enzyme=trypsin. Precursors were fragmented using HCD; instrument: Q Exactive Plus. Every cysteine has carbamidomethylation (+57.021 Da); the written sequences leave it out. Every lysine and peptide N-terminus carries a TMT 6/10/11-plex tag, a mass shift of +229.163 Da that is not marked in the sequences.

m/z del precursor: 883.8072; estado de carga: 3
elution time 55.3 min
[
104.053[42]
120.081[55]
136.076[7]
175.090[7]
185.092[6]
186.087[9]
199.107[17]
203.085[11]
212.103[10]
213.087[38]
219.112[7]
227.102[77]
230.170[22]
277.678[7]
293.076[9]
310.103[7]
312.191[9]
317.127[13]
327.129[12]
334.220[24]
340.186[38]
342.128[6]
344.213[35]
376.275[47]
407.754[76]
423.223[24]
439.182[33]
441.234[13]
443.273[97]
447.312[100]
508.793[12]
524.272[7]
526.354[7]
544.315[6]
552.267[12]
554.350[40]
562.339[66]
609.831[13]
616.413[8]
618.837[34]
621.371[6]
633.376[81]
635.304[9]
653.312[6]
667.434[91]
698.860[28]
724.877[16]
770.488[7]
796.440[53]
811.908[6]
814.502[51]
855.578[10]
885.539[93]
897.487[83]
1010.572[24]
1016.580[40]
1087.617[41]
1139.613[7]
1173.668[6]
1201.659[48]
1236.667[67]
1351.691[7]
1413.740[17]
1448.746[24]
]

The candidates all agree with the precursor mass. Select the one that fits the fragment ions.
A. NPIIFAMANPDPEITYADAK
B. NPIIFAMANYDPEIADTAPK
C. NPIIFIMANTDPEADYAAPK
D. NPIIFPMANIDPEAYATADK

NPIIFAMANPDPEITYADAK, candidate A. Matched b and y ions: 22 for A, 11 for B, 5 for C and 7 for D.

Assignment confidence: 0.99
Identified fragments: 376.275 [y1 +K], 447.312 [y2 +A], 562.339 [y3 +D], 633.376 [y4 +A], 796.440 [y5 +Y], 897.487 [y6 +T], 1010.572 [y7 +I], 1139.613 [y8 +E], 1236.667 [y9 +P], 618.837 [y9 2+], 1351.691 [y10 +D], 1448.746 [y11 +P], 724.877 [y11 2+], 344.213 [b1 +N], 554.350 [b3 +PI], 667.434 [b4 +I], 814.502 [b5 +F], 885.539 [b6 +A], 1016.580 [b7 +M], 1087.617 [b8 +A], 1201.659 [b9 +N], 1413.740 [b11 +PD], 609.831 [y9-H2O 2+], 526.354 [a3], 1173.668 [a9], 175.090 [int. AM-CO], 185.092 [int. PD-CO], 186.087 [int. AN], 199.107 [int. PE-CO], 203.085 [int. AM], 212.103 [int. NP], 213.087 [int. PD], 219.112 [int. FA], 227.102 [int. PE], 317.127 [int. MAN], 327.129 [int. NPD], 340.186 [int. PEI], 342.128 [int. DPE], 439.182 [int. PDPE], 441.234 [int. PEIT], 552.267 [int. PDPEI], 653.312 [int. PDPEIT], 104.053 [imm(M)], 120.081 [imm(F)], 136.076 [imm(Y)], 230.170 [intact tag]